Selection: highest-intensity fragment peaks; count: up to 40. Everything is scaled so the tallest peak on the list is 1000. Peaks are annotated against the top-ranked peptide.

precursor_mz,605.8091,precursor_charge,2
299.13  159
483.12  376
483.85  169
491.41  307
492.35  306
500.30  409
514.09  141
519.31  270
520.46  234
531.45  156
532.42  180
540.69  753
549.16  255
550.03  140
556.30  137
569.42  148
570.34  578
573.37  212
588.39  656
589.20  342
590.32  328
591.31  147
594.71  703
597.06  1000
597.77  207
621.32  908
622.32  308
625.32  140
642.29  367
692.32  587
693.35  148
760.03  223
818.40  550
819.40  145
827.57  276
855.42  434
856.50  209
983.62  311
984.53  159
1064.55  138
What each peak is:
519.31  b4
573.37  b5-17
597.06  parent-18^2
597.77  parent-17^2
621.32  y5
622.32  y5 M+1
692.32  y6
693.35  y6 M+1
855.42  y7
856.50  y7 M+1
983.62  y8
984.53  y8 M+1
1064.55  b9
Possible identities: {"LNQYAPDYVK": "99%"}
Share of listed intensity explained: 37%
Cleavages seen: 5 of 9
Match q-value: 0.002
Specificity: one end was not made by the enzyme
Residues whose order the peaks leave open: L1-N2, P6-V9

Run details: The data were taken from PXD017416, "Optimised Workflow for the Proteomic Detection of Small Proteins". Conditions of this sample: organism: Bacillus subtilis; strain: 168 trp+; material: cells; extract: Arg-C digest; method: LTQ Orbitrap Elite, CID. The fragments were produced by CID. MS2 resolution: low (0.5 m/z tolerance).